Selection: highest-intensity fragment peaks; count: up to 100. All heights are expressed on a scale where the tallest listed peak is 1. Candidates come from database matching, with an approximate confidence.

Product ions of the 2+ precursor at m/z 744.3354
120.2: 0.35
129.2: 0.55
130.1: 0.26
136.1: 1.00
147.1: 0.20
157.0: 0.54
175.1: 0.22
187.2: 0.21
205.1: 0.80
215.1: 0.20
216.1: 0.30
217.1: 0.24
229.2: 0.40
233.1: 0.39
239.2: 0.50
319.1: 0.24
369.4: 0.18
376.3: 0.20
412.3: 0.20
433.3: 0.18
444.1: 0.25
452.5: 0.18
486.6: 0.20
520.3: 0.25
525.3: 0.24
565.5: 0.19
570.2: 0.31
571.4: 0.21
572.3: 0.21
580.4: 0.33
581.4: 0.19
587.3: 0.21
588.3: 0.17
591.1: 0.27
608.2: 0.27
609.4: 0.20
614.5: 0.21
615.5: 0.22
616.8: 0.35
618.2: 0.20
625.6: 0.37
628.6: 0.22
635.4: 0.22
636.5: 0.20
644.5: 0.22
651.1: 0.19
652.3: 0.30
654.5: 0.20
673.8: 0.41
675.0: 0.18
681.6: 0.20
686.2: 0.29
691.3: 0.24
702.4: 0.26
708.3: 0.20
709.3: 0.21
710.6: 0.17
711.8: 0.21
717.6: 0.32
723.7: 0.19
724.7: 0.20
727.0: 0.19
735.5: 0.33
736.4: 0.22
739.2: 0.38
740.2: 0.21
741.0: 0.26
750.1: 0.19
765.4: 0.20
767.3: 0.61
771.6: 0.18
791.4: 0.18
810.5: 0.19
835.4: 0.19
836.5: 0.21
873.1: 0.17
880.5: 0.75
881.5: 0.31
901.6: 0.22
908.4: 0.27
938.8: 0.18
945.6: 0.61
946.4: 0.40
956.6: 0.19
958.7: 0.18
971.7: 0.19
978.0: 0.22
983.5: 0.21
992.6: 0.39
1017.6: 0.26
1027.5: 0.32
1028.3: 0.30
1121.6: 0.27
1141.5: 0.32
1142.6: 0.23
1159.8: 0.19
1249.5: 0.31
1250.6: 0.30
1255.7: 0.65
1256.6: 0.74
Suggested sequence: TMNNFLDREQYG, almost certain
Modifications: none; Molecular formula: C63H94N18O22S; Precursor mass error: +3.5 ppm; Intensity explained: 35%; Backbone bonds with an ion: 9 of 11; From protein: Desmoglein-1 (DSG1, Q02413); Neutral mass: 1486.656 Da; Cleavage: one end was not made by the enzyme
Assignments: 120.2 immonium F, 136.1 immonium Y, 205.1 a2, 215.1 b2-18, 233.1 b2, 239.2 y2, 319.1 a3, 433.3 a4, 444.1 b4-17, 591.1 b5-17, 608.2 b5, 635.4 y5-17, 652.3 y5, 735.5 prec-18^2, 767.3 y6, 836.5 b7, 880.5 y7, 881.5 y7+i, 992.6 b8, 1027.5 y8, 1121.6 b9, 1141.5 y9, 1142.6 y9+i, 1249.5 b10, 1250.6 b10+i, 1255.7 y10

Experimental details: organism=Homo sapiens. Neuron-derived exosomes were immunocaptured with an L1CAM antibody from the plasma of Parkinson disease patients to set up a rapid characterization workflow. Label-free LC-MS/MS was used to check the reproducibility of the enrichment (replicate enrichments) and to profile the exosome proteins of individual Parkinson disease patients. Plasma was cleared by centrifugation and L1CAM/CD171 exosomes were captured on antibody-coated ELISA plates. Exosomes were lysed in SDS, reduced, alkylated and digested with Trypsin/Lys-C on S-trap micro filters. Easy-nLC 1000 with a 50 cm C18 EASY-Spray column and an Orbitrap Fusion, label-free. Recorded for this sample: material: neuron-derived exosomes from blood plasma; clinical group: Parkinson disease; extract: L1CAM immunocapture, S-trap tryptic digest. Digestion of the proteins employed trypsin. Fragmentation: HCD; instrument: Orbitrap Fusion. The fragment scans are low resolution (about ±0.5 m/z).